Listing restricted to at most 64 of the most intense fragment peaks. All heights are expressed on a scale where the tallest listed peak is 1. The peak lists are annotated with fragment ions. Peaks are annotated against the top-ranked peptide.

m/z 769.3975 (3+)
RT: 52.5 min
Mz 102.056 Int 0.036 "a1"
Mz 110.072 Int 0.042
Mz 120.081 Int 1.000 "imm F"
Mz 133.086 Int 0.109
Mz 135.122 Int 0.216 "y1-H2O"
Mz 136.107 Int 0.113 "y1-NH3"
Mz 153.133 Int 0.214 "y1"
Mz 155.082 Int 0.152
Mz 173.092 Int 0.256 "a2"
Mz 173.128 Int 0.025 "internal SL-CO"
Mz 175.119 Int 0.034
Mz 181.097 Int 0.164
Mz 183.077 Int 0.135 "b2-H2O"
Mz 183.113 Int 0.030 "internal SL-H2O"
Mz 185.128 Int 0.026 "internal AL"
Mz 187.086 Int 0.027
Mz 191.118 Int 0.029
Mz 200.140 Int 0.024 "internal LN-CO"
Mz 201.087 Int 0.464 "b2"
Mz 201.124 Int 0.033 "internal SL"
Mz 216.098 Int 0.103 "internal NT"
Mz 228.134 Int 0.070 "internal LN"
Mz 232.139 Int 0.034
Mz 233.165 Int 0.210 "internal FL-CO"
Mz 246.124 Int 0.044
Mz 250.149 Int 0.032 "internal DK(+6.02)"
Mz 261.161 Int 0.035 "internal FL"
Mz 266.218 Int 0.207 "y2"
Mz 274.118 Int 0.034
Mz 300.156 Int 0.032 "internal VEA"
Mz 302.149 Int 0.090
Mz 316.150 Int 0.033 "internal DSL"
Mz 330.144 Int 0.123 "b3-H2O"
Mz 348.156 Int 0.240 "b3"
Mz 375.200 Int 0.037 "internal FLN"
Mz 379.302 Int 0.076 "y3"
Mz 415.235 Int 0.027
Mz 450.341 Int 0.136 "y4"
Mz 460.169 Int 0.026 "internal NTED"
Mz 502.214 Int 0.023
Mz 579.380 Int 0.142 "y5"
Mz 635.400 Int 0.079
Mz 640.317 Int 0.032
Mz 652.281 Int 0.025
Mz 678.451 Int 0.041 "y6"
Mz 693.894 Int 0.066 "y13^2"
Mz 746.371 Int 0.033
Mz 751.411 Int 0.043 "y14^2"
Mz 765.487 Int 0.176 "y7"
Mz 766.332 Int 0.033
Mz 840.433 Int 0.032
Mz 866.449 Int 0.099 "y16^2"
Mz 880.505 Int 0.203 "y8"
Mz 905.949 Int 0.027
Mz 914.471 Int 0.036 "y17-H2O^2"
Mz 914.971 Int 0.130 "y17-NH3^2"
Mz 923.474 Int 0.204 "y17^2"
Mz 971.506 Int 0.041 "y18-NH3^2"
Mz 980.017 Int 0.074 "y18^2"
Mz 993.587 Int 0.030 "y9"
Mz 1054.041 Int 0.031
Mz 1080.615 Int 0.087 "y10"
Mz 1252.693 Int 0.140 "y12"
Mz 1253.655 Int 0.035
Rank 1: EAFLNTEDK(+6.02)GDSLDSVEALIK(+6.02)
Confidence: 99%
Chemical formula: C87[13C]12H160N24O38 | Calculated monoisotopic mass: 2305.1728 Da | Precursor mass error: -0.9 ppm | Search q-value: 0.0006 | Order not fixed by the main ion series: E1-A2, T6-E7, G10-D11

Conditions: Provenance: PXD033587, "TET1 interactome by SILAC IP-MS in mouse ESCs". Sampled organism(s): Mus musculus. The digest was prepared with trypsin. The measurements used LTQ Orbitrap Velos as the mass spectrometer and HCD for fragmentation.